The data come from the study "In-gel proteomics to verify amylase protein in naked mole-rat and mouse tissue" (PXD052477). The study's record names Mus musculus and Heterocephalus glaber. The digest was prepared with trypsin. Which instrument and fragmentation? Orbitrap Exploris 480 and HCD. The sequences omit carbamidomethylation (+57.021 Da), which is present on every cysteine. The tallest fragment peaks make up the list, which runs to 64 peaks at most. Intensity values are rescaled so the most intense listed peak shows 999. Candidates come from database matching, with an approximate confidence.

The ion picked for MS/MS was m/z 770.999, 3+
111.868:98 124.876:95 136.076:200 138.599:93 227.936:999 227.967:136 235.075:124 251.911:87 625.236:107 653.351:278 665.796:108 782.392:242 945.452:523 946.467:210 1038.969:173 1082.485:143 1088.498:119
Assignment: M(+15.99)SGNGREM(+15.99)GEEGVYEYTEIK
Reliability: 90%
Modified residues: oxidation on M1 and oxidation on M8
Chemical formula: C95H147N25O38S2
Share of listed intensity explained: 48%
Cleavages seen: 5 of 19
Species: Heterocephalus glaber
Neutral mass: 2309.975 Da
Ion assignments: 945.452 is y7 | 653.351 is y5 | 782.392 is y6 | 136.076 is imm. Y | 1038.969 is y18^2+ | 1082.485 is y19^2+ | 235.075 is b2 | 625.236 is b12-18^2+